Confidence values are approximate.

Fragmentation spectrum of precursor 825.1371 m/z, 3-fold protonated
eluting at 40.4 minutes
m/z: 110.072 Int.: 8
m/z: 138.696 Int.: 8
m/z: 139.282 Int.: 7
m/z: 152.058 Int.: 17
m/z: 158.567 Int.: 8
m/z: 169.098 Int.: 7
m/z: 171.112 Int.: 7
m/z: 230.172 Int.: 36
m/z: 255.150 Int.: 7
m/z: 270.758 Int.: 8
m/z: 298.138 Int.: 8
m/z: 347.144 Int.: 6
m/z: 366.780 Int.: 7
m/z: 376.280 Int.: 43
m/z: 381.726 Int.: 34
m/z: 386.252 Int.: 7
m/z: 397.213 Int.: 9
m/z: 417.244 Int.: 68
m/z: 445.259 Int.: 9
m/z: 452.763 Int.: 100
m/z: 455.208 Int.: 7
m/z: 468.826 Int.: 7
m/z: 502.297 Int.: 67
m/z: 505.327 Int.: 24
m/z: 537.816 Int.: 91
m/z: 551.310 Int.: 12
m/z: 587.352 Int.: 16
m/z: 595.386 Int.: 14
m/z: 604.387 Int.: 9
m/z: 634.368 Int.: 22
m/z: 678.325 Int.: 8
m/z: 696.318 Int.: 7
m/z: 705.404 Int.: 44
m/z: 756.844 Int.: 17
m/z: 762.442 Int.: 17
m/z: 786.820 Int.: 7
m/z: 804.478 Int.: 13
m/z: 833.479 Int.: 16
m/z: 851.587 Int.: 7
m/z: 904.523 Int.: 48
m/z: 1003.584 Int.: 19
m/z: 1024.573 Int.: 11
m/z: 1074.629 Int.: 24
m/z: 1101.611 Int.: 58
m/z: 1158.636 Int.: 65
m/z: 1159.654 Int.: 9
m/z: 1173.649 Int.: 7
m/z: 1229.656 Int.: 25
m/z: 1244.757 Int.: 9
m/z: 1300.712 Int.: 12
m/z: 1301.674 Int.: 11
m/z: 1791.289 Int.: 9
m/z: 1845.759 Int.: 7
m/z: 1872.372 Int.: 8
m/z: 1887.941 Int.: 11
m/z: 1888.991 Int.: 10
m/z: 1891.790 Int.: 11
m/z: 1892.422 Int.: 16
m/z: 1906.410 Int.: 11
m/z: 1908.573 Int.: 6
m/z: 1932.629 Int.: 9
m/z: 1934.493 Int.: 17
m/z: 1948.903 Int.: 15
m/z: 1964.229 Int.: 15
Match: [+229.1629]-FGVSAAAAVAVAAGPAEVAEEK[+229.1629]
Conf.: good, 90%
Next best: [+229.1629]-FGVSAAAAVAVAAGPVEAAEEK[+229.1629] (speculative, 10%)
The fragments do not clearly separate these candidates.
Mods: a TMT 6/10/11-plex tag on the N-terminus and a TMT 6/10/11-plex tag on K22
Mass error: +10.7 ppm
Intensity explained: 39%
Cleavages seen: 14 of 21
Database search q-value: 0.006
Order not shown by the fragments: F1-A6, P15-E17
Annotation (top candidate):
m/z: 110.072 Int.: 8 ?
m/z: 138.696 Int.: 8 ?
m/z: 139.282 Int.: 7 ?
m/z: 152.058 Int.: 17 ?
m/z: 158.567 Int.: 8 ?
m/z: 169.098 Int.: 7 ?
m/z: 171.112 Int.: 7 ?
m/z: 230.172 Int.: 36 cleaved tag
m/z: 255.150 Int.: 7 ?
m/z: 270.758 Int.: 8 ?
m/z: 298.138 Int.: 8 ?
m/z: 347.144 Int.: 6 ?
m/z: 366.780 Int.: 7 ?
m/z: 376.280 Int.: 43 y1
m/z: 381.726 Int.: 34 ?
m/z: 386.252 Int.: 7 ?
m/z: 397.213 Int.: 9 int. PAEV
m/z: 417.244 Int.: 68 ?
m/z: 445.259 Int.: 9 ?
m/z: 452.763 Int.: 100 ?
m/z: 455.208 Int.: 7 ?
m/z: 468.826 Int.: 7 ?
m/z: 502.297 Int.: 67 ?
m/z: 505.327 Int.: 24 y2
m/z: 537.816 Int.: 91 ?
m/z: 551.310 Int.: 12 y8 2+
m/z: 587.352 Int.: 16 ?
m/z: 595.386 Int.: 14 ?
m/z: 604.387 Int.: 9 ?
m/z: 634.368 Int.: 22 y3
m/z: 678.325 Int.: 8 ?
m/z: 696.318 Int.: 7 ?
m/z: 705.404 Int.: 44 y4
m/z: 756.844 Int.: 17 ?
m/z: 762.442 Int.: 17 b6
m/z: 786.820 Int.: 7 ?
m/z: 804.478 Int.: 13 y5
m/z: 833.479 Int.: 16 b7
m/z: 851.587 Int.: 7 ?
m/z: 904.523 Int.: 48 b8
m/z: 1003.584 Int.: 19 b9
m/z: 1024.573 Int.: 11 ?
m/z: 1074.629 Int.: 24 b10
m/z: 1101.611 Int.: 58 y8
m/z: 1158.636 Int.: 65 y9
m/z: 1159.654 Int.: 9 ?
m/z: 1173.649 Int.: 7 ?
m/z: 1229.656 Int.: 25 y10
m/z: 1244.757 Int.: 9 ?
m/z: 1300.712 Int.: 12 y11
m/z: 1301.674 Int.: 11 ?
m/z: 1791.289 Int.: 9 ?
m/z: 1845.759 Int.: 7 ?
m/z: 1872.372 Int.: 8 ?
m/z: 1887.941 Int.: 11 ?
m/z: 1888.991 Int.: 10 ?
m/z: 1891.790 Int.: 11 ?
m/z: 1892.422 Int.: 16 ?
m/z: 1906.410 Int.: 11 ?
m/z: 1908.573 Int.: 6 ?
m/z: 1932.629 Int.: 9 ?
m/z: 1934.493 Int.: 17 ?
m/z: 1948.903 Int.: 15 ?
m/z: 1964.229 Int.: 15 ?

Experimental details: Protease used: trypsin. Fragmentation type: HCD.